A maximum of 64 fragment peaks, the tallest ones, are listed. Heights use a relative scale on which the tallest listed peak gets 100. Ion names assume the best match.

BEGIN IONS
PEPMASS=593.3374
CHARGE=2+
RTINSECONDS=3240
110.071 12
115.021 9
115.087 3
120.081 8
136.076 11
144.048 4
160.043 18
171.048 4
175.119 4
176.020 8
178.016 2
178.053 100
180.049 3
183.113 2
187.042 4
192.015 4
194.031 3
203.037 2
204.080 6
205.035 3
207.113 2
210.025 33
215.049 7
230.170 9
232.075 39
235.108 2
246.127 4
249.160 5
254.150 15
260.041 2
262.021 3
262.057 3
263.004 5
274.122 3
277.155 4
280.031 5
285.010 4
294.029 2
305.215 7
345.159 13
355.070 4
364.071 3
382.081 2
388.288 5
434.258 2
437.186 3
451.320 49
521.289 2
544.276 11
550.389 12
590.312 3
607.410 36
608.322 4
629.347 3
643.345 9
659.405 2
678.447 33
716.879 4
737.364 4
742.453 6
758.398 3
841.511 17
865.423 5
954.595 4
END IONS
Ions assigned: 136.076: Imm-Y, 204.080: a2, 232.075: b2, 305.215: tag ion, 345.159: b3, 437.186: internal C[Carbamidomethyl]LY, 451.320: y1, 550.389: y2, 607.410: y3, 678.447: y4, 841.511: y5, 954.595: y6
Leading candidate: AC[Carbamidomethyl]LYAGVK[TMTpro]
Probability correct: 0.99
Alternatives: none found
Modifications: carbamidomethylation on C2 and a TMTpro tag on K8
Chemical formula: C47[13C]7H89N11[15N]2O14S
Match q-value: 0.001
Measured neutral mass: 1184.660 Da

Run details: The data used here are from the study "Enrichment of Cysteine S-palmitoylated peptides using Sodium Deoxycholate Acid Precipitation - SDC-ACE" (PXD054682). Species in the dataset: Acyrthosiphon pisum and Mus musculus. The sample: material: tissue membrane protein fraction (pooled TMT mix of six tissues); tmt channels: kidney, heart, brain, liver, brown adipose tissue, white adipose tissue (2 replicates each), tissue mixture; extract: SDC-ACE enriched de-palmitoylated peptides; method: TMTpro labelling, high pH RP fractionation, Orbitrap Exploris 480, HCD; fraction: high pH fraction 04. Proteins were digested with trypsin. Fragmentation: HCD.